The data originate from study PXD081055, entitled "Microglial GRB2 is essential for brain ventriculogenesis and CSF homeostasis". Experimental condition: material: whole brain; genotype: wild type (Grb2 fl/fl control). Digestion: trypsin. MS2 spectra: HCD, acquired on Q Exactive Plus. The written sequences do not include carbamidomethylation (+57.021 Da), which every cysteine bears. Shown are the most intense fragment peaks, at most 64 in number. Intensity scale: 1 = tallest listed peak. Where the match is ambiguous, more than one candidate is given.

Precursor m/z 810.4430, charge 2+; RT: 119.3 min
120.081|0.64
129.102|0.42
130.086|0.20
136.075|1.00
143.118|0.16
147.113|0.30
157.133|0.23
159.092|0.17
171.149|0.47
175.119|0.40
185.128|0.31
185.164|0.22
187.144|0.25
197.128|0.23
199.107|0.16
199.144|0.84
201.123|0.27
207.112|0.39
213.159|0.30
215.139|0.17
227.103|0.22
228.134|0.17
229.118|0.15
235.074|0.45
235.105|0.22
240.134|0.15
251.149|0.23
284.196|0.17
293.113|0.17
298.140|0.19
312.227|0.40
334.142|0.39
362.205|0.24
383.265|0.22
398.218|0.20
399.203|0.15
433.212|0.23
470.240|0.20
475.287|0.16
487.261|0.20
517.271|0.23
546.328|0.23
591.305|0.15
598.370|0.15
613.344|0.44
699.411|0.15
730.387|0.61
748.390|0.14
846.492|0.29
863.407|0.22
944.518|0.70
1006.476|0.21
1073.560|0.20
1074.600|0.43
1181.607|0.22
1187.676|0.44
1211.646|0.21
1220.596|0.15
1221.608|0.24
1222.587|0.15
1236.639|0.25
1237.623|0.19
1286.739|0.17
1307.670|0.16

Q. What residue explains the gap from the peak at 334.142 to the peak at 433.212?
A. A difference of 99.070 is observed; it matches valine (V), residue mass 99.068.

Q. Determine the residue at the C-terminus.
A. Arginine, i.e. R.

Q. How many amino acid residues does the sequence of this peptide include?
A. Number of residues: 14.

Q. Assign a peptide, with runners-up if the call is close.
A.
* SM(+15.99)VVIEVFTPVVQR	very high, 99%

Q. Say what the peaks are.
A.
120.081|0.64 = immonium F
129.102|0.42 = n/a
130.086|0.20 = n/a
136.075|1.00 = n/a
143.118|0.16 = n/a
147.113|0.30 = n/a
157.133|0.23 = n/a
159.092|0.17 = n/a
171.149|0.47 = n/a
175.119|0.40 = y(1)
185.128|0.31 = n/a
185.164|0.22 = n/a
187.144|0.25 = n/a
197.128|0.23 = n/a
199.107|0.16 = n/a
199.144|0.84 = n/a
201.123|0.27 = n/a
207.112|0.39 = n/a
213.159|0.30 = n/a
215.139|0.17 = n/a
227.103|0.22 = n/a
228.134|0.17 = n/a
229.118|0.15 = n/a
235.074|0.45 = b(2)
235.105|0.22 = n/a
240.134|0.15 = n/a
251.149|0.23 = n/a
284.196|0.17 = n/a
293.113|0.17 = n/a
298.140|0.19 = n/a
312.227|0.40 = VVI internal
334.142|0.39 = b(3)
362.205|0.24 = n/a
383.265|0.22 = n/a
398.218|0.20 = n/a
399.203|0.15 = n/a
433.212|0.23 = b(4)
470.240|0.20 = n/a
475.287|0.16 = n/a
487.261|0.20 = n/a
517.271|0.23 = n/a
546.328|0.23 = n/a
591.305|0.15 = n/a
598.370|0.15 = y(5)
613.344|0.44 = n/a
699.411|0.15 = y(6)
730.387|0.61 = n/a
748.390|0.14 = n/a
846.492|0.29 = y(7)
863.407|0.22 = n/a
944.518|0.70 = n/a
1006.476|0.21 = n/a
1073.560|0.20 = n/a
1074.600|0.43 = y(9)
1181.607|0.22 = n/a
1187.676|0.44 = y(10)
1211.646|0.21 = n/a
1220.596|0.15 = n/a
1221.608|0.24 = n/a
1222.587|0.15 = n/a
1236.639|0.25 = n/a
1237.623|0.19 = n/a
1286.739|0.17 = y(11)
1307.670|0.16 = n/a